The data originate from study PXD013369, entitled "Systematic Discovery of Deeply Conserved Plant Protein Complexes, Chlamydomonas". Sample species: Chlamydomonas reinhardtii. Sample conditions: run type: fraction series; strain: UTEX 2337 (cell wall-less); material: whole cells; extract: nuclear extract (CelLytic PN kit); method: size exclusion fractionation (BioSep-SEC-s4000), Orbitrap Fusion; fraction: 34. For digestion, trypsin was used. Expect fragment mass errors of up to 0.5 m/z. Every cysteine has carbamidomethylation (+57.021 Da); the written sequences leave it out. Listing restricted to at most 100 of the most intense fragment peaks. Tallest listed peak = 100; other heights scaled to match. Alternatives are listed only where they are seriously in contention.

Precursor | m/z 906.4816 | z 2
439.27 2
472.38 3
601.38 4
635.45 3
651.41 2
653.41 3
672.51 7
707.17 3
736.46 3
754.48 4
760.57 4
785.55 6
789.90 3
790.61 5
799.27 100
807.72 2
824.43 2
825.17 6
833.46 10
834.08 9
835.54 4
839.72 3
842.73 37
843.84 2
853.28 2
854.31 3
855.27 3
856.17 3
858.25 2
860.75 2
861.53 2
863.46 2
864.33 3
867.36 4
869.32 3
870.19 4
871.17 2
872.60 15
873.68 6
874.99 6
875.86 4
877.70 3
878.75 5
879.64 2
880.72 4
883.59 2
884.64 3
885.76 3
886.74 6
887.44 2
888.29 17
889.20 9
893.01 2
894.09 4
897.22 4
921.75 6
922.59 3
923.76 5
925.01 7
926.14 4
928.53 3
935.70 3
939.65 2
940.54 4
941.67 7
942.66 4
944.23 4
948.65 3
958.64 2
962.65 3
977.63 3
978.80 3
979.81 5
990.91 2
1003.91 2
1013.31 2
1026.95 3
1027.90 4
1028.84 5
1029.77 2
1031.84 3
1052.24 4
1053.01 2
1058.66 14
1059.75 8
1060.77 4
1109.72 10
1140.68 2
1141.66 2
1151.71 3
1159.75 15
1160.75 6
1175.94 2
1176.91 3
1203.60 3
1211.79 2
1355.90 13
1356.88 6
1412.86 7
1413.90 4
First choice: GASPSGPVTWSLAEALLR
Match confidence: very high, 99%
Mods: none; Chemical formula: C81H130N22O25; Mass error: -5.0 ppm; Share of listed intensity explained: 50%; Backbone bonds with an ion: 11 of 17; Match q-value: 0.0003; Protein: Nucleotide-diphospho-sugar transferase domain-containing protein (CHLRE_02g144251v5, A0A2K3E3X2); Residues: 111-128; Species: Chlamydomonas reinhardtii; Precursor neutral mass: 1810.949 Da
Matched peaks: 799.27 = y15^2+, 842.73 = y16^2+, 872.60 = y8, 1159.75 = y10, 1058.66 = y9, 1355.90 = y12, 833.46 = y16-H2O^2+, 1059.75 = y9 13C, 1412.86 = y13, 672.51 = y6, 785.55 = y7, 1356.88 = y12 13C, 1160.75 = y10 13C, 873.68 = y8 13C, 940.54 = b10, 601.38 = y5, 754.48 = b9, 1413.90 = y13 13C, 472.38 = y4, 736.46 = b9-H2O, 635.45 = b8-H2O, 653.41 = b8, 1140.68 = b12, 439.27 = b6-H2O